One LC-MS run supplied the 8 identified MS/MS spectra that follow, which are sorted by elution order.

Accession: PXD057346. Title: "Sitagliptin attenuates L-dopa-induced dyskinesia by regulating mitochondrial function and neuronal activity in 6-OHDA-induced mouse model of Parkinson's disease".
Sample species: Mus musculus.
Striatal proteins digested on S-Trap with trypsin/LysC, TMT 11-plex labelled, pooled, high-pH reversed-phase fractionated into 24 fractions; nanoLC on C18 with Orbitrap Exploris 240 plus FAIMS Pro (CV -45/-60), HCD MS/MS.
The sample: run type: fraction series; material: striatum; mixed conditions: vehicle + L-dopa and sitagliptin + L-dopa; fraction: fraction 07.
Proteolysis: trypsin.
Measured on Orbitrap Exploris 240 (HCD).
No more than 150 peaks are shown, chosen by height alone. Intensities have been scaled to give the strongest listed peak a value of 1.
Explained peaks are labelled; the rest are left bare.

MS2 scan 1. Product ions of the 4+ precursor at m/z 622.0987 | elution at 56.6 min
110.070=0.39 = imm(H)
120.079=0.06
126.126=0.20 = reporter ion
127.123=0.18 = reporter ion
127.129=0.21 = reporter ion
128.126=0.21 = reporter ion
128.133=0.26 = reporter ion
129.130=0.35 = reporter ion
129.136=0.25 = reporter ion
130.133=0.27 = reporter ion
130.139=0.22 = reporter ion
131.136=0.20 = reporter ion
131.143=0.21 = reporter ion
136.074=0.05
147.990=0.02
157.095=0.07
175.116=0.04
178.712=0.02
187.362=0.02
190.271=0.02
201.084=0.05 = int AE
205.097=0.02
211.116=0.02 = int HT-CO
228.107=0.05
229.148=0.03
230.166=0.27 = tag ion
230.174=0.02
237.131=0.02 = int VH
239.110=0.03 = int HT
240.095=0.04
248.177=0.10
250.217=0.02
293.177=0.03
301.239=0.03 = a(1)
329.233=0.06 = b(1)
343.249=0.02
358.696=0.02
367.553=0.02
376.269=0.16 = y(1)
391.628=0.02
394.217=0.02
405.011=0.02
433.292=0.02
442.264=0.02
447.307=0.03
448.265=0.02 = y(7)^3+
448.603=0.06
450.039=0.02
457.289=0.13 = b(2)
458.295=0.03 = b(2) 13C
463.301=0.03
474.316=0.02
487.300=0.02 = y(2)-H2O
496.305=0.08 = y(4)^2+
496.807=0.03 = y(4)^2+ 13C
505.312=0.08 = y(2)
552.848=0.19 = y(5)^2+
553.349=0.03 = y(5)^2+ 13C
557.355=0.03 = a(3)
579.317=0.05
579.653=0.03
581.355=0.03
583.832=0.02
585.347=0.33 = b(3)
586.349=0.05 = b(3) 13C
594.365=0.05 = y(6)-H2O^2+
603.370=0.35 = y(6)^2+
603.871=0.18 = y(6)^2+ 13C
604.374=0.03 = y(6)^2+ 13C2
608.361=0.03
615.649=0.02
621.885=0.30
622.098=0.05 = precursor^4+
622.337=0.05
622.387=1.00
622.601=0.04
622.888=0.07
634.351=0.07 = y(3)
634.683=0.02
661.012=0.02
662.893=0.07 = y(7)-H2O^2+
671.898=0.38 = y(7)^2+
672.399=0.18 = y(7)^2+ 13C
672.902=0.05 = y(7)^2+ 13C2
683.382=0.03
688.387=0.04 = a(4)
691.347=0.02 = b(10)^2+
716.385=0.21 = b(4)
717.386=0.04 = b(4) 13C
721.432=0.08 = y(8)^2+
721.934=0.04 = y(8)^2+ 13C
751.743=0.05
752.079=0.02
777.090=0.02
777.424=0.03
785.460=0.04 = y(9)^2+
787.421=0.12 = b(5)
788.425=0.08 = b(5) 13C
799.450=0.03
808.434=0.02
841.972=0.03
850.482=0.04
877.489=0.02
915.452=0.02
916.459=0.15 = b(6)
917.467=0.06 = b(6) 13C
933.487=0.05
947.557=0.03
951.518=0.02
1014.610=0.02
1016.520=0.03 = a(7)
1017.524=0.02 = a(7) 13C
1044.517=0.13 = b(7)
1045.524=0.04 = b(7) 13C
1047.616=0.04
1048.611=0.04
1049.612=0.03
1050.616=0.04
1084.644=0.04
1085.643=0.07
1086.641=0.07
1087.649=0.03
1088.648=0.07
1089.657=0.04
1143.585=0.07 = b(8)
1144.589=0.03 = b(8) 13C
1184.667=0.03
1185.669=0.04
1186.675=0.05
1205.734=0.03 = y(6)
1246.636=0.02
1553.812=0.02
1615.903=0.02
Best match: (tmt)-VQQMAEQVHTLK(tmt)EEK(tmt)
Estimated confidence: 99%

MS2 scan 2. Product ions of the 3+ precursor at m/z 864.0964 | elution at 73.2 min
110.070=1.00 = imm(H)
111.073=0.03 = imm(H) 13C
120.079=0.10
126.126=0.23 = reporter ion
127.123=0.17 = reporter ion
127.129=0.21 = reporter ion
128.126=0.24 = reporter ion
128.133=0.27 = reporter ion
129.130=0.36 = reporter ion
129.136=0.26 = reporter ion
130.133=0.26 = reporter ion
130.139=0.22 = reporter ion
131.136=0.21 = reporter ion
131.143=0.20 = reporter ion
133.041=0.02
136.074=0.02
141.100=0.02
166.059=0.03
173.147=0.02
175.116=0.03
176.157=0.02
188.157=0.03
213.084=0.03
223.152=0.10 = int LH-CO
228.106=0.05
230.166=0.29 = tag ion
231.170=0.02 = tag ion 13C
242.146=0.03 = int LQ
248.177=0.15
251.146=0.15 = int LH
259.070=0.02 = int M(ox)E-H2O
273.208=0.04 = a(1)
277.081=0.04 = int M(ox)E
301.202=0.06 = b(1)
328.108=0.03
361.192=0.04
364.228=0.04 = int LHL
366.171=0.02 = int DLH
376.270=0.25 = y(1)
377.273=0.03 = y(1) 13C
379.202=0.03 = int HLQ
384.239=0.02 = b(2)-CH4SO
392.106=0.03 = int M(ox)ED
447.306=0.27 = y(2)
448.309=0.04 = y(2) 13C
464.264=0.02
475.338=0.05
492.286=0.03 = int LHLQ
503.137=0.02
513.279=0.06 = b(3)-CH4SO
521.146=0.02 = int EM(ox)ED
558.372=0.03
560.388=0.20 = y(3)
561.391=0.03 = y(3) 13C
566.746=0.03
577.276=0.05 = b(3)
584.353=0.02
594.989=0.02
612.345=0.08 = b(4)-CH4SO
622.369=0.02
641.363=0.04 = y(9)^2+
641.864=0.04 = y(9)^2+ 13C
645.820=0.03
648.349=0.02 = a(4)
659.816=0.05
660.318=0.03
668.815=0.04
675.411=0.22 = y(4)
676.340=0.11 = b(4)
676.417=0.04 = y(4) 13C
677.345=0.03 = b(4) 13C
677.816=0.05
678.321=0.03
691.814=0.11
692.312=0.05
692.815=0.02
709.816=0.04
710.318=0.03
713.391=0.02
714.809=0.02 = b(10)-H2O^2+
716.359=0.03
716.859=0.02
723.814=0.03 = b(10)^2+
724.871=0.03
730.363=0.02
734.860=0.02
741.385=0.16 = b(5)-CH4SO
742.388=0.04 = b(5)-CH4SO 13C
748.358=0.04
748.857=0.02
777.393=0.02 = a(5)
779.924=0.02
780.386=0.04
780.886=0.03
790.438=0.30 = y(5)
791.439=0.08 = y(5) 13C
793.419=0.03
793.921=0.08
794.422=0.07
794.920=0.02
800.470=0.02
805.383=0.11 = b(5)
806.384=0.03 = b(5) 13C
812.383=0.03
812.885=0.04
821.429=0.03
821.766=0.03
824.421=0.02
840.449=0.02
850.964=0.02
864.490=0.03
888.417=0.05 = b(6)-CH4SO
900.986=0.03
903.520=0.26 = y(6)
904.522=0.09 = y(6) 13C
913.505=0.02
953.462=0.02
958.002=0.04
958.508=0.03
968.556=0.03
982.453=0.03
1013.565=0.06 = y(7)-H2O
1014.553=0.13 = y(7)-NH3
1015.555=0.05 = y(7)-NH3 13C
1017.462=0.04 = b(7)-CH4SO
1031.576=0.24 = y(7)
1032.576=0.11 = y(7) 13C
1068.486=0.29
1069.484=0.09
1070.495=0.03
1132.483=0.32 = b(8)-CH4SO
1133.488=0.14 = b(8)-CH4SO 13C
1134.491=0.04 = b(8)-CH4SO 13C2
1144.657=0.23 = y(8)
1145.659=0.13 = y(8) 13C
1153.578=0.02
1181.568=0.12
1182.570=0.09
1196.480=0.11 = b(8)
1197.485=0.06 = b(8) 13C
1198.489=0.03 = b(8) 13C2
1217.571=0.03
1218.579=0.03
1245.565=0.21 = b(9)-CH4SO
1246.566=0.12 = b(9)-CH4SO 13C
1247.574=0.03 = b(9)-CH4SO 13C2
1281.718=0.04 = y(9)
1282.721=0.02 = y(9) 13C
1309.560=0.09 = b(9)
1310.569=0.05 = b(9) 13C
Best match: (tmt)-AM(ox)EVEM(ox)EDLHLQIDDIAK(tmt)
Estimated confidence: 99%

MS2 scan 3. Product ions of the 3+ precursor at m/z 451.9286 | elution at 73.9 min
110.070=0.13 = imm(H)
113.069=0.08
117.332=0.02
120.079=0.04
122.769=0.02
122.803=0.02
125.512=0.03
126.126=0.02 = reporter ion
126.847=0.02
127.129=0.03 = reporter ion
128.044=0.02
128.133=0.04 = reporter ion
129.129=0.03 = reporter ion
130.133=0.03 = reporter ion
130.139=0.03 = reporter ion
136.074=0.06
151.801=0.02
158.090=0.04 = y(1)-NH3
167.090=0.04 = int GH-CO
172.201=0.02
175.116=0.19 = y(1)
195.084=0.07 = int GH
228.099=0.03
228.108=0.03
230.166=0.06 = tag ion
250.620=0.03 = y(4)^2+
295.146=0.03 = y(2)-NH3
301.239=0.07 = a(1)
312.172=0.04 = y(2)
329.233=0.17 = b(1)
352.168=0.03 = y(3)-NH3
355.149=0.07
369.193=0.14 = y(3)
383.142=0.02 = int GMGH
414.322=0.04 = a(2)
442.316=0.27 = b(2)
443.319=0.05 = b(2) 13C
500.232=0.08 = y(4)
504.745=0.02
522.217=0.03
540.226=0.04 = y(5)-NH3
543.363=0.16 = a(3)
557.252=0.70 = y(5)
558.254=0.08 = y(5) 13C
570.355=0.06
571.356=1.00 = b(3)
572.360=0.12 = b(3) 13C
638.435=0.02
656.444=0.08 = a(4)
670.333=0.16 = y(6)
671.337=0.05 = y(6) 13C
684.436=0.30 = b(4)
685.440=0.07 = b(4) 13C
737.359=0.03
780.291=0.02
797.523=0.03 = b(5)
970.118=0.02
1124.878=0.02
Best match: (tmt)-VLELLGMGHR
Estimated confidence: 99%

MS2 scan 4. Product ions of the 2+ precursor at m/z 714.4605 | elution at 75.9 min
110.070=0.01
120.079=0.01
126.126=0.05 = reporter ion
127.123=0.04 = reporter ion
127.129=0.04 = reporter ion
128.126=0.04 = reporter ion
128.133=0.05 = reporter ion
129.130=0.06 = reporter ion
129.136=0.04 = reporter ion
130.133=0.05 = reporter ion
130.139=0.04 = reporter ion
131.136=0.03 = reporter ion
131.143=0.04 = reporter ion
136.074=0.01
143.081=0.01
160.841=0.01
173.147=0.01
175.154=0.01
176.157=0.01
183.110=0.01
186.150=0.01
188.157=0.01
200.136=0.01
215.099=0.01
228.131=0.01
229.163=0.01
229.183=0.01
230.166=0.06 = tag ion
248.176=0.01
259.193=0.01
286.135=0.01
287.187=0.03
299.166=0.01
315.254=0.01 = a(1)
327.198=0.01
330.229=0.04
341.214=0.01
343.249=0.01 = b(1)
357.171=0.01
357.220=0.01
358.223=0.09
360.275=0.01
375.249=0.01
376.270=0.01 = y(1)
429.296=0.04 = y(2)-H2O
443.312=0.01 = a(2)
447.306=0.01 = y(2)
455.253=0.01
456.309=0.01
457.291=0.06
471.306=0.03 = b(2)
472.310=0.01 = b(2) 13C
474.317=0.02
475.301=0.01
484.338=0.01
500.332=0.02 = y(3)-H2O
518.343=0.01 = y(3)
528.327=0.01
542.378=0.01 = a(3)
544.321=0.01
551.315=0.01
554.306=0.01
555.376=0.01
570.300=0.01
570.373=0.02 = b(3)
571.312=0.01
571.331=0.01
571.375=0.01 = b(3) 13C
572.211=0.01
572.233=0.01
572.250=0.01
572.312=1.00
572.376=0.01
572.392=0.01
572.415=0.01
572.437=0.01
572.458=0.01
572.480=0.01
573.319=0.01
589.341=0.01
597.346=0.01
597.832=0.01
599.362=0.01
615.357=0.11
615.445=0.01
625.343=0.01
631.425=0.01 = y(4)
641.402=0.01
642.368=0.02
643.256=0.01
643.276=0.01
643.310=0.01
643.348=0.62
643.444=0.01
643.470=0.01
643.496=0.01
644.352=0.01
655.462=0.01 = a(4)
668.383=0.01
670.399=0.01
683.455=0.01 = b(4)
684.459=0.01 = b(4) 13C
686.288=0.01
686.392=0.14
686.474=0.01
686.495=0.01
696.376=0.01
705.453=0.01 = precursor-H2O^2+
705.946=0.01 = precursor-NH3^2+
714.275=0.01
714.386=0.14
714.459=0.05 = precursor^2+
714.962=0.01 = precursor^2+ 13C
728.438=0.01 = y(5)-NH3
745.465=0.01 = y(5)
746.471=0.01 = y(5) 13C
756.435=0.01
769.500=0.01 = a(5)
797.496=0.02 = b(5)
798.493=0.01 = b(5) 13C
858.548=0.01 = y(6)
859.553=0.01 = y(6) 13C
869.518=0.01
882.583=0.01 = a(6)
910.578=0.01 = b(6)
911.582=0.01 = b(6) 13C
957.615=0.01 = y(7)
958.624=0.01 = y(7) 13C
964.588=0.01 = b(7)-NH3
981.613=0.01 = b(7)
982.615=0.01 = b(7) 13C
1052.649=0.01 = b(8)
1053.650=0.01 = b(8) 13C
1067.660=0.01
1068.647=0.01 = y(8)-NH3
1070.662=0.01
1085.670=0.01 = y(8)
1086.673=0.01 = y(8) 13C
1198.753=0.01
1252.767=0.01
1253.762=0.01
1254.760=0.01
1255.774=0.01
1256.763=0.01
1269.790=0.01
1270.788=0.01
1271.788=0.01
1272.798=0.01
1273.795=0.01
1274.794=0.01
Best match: (tmt)-LQVINLAAK(tmt)
Estimated confidence: 90%

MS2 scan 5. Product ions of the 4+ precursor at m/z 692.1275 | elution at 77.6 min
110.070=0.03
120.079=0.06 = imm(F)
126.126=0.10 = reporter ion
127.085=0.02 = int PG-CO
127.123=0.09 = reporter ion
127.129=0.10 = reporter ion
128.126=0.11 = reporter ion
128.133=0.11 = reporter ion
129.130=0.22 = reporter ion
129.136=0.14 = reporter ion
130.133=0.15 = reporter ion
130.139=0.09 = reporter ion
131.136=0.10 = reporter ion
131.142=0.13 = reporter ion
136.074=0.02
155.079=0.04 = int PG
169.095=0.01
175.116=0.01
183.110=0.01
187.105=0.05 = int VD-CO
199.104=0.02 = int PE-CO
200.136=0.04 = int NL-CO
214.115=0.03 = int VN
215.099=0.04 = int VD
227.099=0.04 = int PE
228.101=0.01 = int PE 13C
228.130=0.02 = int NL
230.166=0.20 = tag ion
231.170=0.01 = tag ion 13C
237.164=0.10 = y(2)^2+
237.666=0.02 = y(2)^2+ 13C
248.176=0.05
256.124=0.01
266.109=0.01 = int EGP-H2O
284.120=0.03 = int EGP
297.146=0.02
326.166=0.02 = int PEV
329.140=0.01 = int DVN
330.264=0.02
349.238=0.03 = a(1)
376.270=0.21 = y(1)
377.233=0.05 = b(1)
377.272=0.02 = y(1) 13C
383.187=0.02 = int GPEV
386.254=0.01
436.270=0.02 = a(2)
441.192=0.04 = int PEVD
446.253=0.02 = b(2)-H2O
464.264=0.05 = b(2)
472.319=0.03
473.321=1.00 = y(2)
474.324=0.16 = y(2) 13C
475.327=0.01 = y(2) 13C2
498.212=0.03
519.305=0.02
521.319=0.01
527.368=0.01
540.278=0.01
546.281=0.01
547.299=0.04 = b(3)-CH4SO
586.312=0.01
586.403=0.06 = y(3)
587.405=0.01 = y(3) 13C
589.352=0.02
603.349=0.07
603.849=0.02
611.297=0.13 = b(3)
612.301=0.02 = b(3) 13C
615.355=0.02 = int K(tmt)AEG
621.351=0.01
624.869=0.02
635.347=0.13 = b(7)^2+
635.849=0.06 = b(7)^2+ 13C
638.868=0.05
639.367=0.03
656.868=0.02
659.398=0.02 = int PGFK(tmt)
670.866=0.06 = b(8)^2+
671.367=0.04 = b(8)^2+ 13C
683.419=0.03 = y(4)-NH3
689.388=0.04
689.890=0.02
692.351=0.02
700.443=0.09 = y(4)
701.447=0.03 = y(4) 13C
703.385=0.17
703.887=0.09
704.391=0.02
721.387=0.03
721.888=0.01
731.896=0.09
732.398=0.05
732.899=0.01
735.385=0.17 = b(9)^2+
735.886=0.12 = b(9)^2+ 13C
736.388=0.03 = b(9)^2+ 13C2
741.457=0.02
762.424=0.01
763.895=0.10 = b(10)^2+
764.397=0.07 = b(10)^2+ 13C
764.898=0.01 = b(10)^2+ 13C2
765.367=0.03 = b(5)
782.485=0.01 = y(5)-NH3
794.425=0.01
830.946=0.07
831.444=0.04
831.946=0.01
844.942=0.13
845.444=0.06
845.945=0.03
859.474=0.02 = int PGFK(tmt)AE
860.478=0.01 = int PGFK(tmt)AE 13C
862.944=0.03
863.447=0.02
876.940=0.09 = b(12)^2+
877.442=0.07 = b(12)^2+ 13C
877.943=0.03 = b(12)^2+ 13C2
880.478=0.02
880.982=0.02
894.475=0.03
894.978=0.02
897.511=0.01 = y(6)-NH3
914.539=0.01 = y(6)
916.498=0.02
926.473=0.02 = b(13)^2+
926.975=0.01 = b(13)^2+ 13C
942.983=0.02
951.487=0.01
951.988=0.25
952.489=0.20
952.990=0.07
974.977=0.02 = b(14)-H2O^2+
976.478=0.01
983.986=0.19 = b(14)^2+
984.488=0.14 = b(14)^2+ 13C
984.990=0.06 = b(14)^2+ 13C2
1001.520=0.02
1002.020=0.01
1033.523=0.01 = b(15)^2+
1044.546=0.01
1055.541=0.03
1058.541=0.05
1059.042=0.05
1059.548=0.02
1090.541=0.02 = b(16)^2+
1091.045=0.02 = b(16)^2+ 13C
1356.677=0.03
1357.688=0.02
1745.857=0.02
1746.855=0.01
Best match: (tmt)-FSM(ox)PGFK(tmt)AEGPEVDVNLPK(tmt)
Estimated confidence: 99%

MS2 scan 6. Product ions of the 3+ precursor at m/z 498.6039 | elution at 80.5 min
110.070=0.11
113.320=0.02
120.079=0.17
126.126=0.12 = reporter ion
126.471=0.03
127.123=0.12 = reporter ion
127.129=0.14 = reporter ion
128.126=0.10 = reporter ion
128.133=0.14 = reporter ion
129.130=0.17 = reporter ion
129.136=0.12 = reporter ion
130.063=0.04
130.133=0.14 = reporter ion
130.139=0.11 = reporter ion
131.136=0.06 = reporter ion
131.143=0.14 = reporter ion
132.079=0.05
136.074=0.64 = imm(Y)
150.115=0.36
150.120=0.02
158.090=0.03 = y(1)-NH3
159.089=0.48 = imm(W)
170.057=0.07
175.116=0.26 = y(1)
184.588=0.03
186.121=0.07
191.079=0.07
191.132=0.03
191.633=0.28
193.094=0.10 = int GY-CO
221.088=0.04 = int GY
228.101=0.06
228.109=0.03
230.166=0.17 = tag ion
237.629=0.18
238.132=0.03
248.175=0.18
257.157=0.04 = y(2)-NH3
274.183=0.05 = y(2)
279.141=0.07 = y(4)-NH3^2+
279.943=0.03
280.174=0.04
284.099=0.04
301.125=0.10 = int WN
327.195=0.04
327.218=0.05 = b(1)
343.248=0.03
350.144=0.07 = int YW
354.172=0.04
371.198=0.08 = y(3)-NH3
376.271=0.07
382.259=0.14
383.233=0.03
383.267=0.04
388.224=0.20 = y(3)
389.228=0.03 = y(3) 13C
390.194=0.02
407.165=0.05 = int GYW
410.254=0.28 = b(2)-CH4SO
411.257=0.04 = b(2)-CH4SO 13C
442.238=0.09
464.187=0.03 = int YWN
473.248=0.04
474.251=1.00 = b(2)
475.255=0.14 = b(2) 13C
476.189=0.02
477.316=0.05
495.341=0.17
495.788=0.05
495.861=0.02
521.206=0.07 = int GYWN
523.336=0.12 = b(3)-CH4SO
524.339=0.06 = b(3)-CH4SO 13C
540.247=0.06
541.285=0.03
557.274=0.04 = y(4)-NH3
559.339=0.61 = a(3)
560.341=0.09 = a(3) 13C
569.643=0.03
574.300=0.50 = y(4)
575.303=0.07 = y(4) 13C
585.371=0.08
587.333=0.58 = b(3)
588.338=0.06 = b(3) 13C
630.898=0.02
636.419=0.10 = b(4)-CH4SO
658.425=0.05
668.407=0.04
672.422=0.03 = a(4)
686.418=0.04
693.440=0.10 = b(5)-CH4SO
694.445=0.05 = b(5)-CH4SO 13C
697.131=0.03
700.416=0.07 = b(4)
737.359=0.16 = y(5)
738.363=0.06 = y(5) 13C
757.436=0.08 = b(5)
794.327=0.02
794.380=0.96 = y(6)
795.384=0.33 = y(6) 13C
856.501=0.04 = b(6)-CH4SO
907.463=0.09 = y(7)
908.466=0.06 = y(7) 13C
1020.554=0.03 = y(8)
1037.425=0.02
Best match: (tmt)-PM(ox)ILGYWNVR
Estimated confidence: 99%

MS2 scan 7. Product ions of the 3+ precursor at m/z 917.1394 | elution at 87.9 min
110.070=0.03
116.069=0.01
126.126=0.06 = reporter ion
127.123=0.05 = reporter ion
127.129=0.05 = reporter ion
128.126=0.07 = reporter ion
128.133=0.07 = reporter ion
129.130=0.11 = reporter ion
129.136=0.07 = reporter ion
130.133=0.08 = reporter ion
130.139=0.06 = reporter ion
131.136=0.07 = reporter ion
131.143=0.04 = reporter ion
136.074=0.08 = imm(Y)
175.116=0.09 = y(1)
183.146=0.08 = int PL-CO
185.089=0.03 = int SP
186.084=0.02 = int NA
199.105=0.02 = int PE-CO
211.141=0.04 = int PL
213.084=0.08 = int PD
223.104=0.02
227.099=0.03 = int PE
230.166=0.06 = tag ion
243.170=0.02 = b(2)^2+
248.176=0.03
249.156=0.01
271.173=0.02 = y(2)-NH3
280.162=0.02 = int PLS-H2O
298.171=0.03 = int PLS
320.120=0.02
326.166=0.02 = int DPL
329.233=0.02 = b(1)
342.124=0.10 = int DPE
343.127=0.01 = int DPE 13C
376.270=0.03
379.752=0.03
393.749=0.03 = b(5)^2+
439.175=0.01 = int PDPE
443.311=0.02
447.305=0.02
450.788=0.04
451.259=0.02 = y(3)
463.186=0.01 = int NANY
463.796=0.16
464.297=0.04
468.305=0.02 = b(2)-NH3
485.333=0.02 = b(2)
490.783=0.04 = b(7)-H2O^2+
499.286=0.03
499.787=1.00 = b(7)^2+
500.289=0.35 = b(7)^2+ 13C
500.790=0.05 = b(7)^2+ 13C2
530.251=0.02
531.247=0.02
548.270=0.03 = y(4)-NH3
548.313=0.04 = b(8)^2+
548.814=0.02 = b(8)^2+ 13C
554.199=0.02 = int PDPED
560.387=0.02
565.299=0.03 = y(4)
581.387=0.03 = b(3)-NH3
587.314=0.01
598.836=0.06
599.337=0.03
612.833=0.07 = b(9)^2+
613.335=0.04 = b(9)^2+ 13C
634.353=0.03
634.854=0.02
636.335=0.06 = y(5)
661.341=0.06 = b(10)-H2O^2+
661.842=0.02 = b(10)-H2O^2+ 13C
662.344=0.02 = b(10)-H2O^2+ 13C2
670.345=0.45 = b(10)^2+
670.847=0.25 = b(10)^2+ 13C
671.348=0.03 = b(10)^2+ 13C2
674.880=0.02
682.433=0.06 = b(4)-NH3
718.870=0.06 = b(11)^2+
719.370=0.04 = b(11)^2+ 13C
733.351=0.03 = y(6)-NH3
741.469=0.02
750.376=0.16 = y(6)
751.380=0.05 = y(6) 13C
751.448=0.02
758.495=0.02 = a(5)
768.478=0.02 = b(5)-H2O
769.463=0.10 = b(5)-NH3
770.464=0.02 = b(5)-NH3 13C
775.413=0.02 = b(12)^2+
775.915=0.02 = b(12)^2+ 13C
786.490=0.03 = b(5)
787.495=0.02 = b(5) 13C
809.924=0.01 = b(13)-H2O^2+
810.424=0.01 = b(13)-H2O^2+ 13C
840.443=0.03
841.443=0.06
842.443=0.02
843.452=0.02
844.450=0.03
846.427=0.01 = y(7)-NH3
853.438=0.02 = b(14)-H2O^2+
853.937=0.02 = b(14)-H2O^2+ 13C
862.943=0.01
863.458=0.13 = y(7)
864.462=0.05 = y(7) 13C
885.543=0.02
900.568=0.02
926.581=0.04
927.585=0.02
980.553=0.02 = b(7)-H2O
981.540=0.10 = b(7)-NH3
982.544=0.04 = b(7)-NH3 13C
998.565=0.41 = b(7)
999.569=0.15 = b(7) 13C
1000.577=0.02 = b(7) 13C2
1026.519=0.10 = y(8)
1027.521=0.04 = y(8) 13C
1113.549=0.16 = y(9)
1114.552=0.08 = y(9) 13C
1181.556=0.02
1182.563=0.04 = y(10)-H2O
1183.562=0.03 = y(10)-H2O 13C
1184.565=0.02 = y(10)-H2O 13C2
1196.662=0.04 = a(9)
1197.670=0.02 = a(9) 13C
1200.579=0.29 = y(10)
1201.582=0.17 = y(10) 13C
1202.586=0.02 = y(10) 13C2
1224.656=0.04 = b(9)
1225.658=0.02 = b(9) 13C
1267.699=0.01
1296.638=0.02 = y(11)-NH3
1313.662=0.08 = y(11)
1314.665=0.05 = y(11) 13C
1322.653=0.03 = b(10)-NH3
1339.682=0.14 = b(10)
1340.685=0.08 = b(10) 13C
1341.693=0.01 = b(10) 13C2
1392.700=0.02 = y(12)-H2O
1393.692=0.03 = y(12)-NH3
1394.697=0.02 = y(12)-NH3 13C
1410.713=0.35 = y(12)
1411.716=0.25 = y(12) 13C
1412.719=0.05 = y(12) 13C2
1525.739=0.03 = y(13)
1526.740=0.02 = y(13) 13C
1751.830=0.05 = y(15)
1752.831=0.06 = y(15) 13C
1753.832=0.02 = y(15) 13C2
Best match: (tmt)-VRLTSPDPEDPLSSYINANYIR
Estimated confidence: 99%

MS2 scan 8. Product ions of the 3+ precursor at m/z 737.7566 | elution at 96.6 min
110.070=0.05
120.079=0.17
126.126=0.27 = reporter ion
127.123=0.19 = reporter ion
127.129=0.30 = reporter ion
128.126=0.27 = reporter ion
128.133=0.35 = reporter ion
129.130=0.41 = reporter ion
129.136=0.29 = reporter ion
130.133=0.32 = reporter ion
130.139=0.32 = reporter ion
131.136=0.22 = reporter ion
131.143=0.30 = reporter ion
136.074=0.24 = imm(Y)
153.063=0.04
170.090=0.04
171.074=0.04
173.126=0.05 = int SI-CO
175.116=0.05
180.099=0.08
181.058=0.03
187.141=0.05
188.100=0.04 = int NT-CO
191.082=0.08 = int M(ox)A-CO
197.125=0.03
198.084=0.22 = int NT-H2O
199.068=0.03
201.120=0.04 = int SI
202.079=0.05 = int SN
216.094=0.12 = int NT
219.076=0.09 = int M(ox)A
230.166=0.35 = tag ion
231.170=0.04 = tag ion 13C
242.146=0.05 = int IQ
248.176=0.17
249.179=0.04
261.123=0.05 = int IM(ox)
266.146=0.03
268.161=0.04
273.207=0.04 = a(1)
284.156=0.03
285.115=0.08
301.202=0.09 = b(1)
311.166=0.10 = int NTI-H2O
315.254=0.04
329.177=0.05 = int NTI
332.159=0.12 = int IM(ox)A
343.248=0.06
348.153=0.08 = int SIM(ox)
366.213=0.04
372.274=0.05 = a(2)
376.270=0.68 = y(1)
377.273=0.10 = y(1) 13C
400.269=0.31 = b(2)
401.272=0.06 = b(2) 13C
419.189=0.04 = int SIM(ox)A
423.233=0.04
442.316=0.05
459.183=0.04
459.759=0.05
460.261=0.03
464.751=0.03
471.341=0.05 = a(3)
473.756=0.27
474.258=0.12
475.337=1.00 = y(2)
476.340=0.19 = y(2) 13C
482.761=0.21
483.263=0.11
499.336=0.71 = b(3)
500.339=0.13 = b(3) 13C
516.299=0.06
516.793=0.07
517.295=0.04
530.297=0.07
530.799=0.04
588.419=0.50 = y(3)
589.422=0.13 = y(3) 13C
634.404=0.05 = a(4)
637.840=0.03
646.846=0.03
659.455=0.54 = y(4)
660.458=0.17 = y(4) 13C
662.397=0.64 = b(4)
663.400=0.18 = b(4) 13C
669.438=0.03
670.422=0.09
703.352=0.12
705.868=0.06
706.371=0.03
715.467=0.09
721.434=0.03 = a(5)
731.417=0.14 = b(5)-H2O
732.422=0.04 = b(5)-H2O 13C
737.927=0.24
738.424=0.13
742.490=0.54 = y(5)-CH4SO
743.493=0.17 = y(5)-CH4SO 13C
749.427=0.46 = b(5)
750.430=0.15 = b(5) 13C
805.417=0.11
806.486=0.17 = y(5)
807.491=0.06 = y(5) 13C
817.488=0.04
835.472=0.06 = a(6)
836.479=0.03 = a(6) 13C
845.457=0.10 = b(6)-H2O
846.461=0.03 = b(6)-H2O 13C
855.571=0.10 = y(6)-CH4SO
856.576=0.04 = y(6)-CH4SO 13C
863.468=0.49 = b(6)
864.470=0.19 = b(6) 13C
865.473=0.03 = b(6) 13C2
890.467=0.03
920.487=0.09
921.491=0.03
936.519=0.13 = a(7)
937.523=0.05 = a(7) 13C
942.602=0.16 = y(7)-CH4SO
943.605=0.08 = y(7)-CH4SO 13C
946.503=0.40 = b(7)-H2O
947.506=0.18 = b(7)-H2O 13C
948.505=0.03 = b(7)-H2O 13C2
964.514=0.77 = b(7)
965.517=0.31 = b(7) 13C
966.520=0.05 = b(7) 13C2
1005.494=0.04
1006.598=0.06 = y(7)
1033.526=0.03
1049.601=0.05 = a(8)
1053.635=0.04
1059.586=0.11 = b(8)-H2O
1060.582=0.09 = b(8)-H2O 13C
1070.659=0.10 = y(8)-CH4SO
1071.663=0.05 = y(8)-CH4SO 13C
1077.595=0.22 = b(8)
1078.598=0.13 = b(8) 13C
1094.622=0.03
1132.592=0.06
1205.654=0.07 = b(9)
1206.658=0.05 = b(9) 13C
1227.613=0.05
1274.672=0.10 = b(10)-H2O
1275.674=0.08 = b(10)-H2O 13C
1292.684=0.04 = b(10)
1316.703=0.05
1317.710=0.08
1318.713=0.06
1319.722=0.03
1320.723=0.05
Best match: (tmt)-AVVYSNTIQSIM(ox)AIVK(tmt)
Estimated confidence: 99%